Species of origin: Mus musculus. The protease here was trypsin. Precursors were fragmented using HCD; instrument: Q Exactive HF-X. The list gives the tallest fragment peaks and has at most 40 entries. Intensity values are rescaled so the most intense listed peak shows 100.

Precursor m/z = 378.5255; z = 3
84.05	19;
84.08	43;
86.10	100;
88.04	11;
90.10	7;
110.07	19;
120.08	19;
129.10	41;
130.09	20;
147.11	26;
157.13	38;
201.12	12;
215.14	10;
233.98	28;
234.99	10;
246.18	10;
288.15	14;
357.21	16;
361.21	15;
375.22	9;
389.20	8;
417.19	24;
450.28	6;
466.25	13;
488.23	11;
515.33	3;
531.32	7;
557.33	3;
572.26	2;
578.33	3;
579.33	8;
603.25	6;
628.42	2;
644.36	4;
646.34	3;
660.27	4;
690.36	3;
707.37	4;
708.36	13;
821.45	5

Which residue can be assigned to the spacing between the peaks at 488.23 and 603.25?
They sit 115.02 apart, and that matches aspartate (D) (residue mass 115.03).

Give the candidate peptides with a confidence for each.
RMEADGVEVK, almost certain

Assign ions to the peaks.
- imm. K-NH3, 84.08
- y1-H2O, 129.10
- y1, 147.11
- b3, 417.19
- y1-NH3, 130.09
- imm. E-H2O, 84.05
- y3-H2O, 357.21
- b2, 288.15
- imm. D, 88.04
- b4, 488.23
- y2, 246.18
- y3, 375.22
- a3, 389.20
- y5, 531.32
- b5, 603.25
- b6, 660.27
- y6, 646.34

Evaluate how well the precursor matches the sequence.
Taking 378.5255 as the calculated m/z, the error equals 0.0 ppm.

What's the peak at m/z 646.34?
That's y6 at m/z 646.34, in other words the last 6 residues (DGVEVK), charge 1+.

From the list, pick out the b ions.
b2, b3, b4, b5 and b6.